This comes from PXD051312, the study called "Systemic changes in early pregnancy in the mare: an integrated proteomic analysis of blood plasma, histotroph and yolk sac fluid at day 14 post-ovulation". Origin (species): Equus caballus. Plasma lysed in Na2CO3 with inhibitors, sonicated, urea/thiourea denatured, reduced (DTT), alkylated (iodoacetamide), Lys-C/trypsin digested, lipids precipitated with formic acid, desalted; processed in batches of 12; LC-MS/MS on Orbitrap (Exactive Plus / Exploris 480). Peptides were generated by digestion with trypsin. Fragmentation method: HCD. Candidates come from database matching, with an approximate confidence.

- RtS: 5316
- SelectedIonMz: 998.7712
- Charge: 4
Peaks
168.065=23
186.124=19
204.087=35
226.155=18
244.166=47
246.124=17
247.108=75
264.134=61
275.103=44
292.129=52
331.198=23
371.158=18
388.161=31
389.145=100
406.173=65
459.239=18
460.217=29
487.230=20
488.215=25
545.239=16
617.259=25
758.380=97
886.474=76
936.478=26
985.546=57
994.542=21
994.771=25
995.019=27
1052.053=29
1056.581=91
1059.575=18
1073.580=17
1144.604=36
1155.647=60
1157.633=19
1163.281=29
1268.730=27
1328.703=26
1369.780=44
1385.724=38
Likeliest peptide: QYNVGPSASQYPLRSLQPGSEYTVTLVAVKGNQQSPK 0.90
Chemical formula: C176H279N49O57; Theoretical neutral mass: 3991.0439 Da; Explained intensity: 72%; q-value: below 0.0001
Peak assignments:
int. KG: 186.12
y2-H2O: 226.16
y2: 244.17
a2: 264.13
b2-NH3: 275.10
b2: 292.13
y3: 331.20
int. PGSE: 371.16
b3-H2O: 388.16
b3-NH3: 389.15
b3: 406.17
b4-H2O: 487.23
b4-NH3: 488.22
b5-NH3: 545.24
y7: 758.38
y8: 886.47
b17-H2O²⁺: 936.48
y9: 985.55
y19-NH3²⁺: 995.02
y20²⁺: 1052.05
y10: 1056.58
y11: 1155.65
y33³⁺: 1163.28
y12: 1268.73
y13: 1369.78